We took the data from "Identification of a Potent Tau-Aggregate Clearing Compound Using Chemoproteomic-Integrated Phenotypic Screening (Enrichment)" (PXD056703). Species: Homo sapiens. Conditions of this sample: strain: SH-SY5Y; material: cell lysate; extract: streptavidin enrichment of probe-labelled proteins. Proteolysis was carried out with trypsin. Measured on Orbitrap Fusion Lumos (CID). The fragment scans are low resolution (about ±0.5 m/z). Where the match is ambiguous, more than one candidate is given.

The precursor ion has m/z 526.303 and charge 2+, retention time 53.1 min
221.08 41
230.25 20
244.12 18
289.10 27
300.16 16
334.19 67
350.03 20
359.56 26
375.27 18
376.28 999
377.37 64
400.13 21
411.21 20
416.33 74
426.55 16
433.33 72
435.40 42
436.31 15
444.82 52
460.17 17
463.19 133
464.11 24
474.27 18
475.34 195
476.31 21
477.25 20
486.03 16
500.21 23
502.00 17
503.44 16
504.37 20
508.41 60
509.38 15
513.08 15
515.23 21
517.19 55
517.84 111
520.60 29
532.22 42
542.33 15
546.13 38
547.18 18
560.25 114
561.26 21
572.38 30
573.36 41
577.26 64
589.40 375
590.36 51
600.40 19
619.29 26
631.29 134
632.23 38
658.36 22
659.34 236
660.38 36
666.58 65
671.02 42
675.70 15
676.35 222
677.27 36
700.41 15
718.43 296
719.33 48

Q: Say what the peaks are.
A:
376.28: y1
475.34: y2
589.40: y3
718.43: y4
221.08: b2
334.19: b3
463.19: b4
577.26: b5
676.35: b6
572.38: y3-NH3
560.25: b5-NH3
658.36: b6-H2O
659.34: b6-NH3
377.37: y1 iso1
464.11: b4 iso1
476.31: y2 iso1
561.26: b5-NH3 iso1
590.36: y3 iso1
660.38: b6-NH3 iso1
677.27: b6 iso1
719.33: y4 iso1

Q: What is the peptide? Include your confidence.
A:
  YGIENVK[TMT6plex]: high

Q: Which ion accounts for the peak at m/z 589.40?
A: The peak at m/z 589.40 belongs to y3, i.e. the last 3 residues (NVK), charge 1+.